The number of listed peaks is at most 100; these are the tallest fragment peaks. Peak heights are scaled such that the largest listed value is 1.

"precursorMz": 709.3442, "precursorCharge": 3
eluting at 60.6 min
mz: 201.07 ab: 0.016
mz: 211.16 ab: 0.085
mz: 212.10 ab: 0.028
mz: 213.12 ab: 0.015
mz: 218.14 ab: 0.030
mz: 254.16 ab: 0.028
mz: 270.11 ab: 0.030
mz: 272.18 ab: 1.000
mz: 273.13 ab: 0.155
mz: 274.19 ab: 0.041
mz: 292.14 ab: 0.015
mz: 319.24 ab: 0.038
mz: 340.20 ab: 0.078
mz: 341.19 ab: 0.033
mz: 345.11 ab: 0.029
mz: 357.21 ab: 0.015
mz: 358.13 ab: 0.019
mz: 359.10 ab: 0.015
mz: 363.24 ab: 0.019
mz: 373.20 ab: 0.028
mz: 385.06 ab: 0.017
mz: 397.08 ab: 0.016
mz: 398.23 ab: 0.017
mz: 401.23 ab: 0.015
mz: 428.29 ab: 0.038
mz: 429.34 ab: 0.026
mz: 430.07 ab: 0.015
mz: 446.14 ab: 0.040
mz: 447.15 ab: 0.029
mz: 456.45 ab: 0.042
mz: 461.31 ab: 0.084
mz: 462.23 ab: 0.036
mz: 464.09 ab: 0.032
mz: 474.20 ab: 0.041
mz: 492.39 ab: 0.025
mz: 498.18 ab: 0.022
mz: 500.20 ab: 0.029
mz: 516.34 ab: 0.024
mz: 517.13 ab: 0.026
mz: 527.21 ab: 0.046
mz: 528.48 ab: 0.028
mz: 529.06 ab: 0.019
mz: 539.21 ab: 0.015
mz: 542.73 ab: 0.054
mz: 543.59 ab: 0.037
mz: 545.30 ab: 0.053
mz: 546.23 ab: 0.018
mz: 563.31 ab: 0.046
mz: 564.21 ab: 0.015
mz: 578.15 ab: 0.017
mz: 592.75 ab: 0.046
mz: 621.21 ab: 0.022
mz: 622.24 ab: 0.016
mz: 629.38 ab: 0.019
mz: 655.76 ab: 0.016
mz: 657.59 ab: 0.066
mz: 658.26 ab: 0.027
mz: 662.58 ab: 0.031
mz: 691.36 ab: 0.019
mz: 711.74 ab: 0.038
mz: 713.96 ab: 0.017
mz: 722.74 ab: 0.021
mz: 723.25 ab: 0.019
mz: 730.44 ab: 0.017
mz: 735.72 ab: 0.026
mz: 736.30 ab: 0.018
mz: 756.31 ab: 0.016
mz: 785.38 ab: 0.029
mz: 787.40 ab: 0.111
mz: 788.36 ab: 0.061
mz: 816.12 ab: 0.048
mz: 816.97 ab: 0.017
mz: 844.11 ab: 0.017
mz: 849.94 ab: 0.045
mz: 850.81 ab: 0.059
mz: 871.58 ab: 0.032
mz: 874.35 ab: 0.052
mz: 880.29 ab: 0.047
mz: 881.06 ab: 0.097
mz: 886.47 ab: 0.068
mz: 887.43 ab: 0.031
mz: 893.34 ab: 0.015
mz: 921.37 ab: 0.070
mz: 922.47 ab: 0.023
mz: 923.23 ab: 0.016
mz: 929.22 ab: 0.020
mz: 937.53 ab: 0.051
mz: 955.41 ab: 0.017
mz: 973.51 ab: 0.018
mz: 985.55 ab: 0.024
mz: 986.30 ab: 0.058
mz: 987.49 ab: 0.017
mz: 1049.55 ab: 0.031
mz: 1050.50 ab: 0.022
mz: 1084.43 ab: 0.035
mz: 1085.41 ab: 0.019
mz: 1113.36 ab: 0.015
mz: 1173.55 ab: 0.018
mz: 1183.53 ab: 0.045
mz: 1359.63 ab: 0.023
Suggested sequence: GVPIEWEEHYVGTEIDPR
Estimated probability: 99%
Close rivals: none
PTMs: none | Calculated monoisotopic mass: 2125.0116 Da | Mass error: -0.4 ppm | Bond coverage: 7 of 17 | Measured neutral mass: 2125.011 Da
Peak annotations:
- 272.18: y2+
- 787.40: y7+
- 886.47: y8+
- 788.36: y7+ M+1
- 816.12: y13++
- 887.43: y8+ M+1
- 1049.55: y9+
- 500.20: y4+
- 985.55: y16++
- 1050.50: y9+ M+1

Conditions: The sample was obtained from Arabidopsis thaliana. Sample conditions: genotype: DCS6 overexpression (YFP tag); treatment: immunoprecipitation bait DCS6 (YFP tag). The digest was prepared with trypsin. The spectra come from Orbitrap Fusion, and fragmentation was by HCD. Fragment tolerance: 0.5 m/z.